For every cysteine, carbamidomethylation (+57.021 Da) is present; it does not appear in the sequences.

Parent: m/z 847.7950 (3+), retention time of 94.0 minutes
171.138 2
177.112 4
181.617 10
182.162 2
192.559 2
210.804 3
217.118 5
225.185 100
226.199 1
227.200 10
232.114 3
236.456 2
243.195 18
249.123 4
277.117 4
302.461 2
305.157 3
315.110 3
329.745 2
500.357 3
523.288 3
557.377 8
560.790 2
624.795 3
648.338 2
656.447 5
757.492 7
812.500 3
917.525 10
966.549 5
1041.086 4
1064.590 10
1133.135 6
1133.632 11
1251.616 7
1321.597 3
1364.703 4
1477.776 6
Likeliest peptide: FESVFPRPYGAILFCTVGVLLR
Match probability: 0.90
Mods: only the fixed ones | Formula: C121H185N29O29S | Theoretical neutral mass: 2540.3614 Da | Mass error: +0.7 ppm | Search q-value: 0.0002 | Species: Drosophila melanogaster | Neutral mass: 2540.363 Da | Residues the ladder does not order: F1-E2, S3-F5, P6-A11, V19-R22
Identified fragments: y4 = 500.357, y5 = 557.377, y6 = 656.447, y7 = 757.492, y8 = 917.525, y9 = 1064.590, y17 2+ = 966.549, y20 2+ = 1133.135, b2 = 277.117, b11 = 1251.616, b12 = 1364.703, b13 = 1477.776, a2 = 249.123, y20 2+ M+1 = 1133.632

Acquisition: Taxonomy: Drosophila melanogaster. Sample conditions: material: ovary; extract: streptavidin-enriched biotinylated peptides. Digestion was done with trypsin. Instrument and fragmentation method: Orbitrap Eclipse, HCD.